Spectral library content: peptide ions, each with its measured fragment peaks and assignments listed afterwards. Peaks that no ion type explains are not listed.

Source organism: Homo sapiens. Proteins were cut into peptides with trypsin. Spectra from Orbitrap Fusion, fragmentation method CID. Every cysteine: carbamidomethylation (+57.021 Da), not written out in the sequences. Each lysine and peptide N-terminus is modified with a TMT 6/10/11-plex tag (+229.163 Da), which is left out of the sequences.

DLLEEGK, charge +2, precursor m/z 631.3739
345.201 / 100 b1
376.272 / 31 y1
458.286 / 78 b2
562.330 / 73 y3
563.324 / 16 y3 isotope
673.399 / 21 y4-H2O
691.392 / 76 y4
804.472 / 67 y5
829.443 / 61 b5
917.563 / 62 y6
Match probability: 0.99